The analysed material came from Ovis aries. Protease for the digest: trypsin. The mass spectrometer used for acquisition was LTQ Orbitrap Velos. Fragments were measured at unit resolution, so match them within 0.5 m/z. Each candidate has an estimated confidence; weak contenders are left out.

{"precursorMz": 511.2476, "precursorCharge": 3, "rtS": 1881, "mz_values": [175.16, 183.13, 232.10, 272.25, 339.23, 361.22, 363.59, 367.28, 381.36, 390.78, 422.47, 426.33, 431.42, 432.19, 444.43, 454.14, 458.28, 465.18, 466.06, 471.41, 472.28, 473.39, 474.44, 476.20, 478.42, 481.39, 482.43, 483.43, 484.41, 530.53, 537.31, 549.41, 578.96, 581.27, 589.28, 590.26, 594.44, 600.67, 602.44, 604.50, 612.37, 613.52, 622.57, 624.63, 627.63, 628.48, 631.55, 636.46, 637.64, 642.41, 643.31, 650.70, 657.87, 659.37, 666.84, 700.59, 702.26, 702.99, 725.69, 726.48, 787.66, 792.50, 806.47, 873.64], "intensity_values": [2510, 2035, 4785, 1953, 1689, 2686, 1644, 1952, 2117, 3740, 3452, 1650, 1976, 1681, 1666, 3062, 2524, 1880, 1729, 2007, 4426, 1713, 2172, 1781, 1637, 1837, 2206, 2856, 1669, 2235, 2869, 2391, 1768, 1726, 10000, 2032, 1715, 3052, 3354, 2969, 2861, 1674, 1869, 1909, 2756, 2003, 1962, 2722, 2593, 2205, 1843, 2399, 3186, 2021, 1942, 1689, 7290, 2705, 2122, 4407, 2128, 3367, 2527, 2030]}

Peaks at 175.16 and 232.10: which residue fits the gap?
The gap comes to 56.94. The residue that fits is glycine (G), residue mass 57.02.

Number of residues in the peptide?
The peptide is 13 residues long.

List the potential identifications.
1. KAESGWFHVEEGR	0.99

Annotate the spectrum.
175.16: y1, 183.13: b2-NH3, 232.10: y2, 361.22: y3, 472.28: b8++, 530.53: y8++, 589.28: y5, 590.26: y5 iso1, 602.44: y10++, 659.37: b6, 666.84: y11++, 702.26: y12++, 726.48: y6, 806.47: b7, 873.64: y7

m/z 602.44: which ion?
m/z 602.44 represents y10++, namely the last 10 residues (SGWFHVEEGR), charge 2+.

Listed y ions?
y1, y2, y3, y5, y6, y7, y8, y10, y11 and y12.

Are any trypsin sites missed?
The chain stayed uncut after K1, which makes 1.

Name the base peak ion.
The annotation at m/z 589.28 is y5, which stands for the last 5 residues (VEEGR), charge 1+.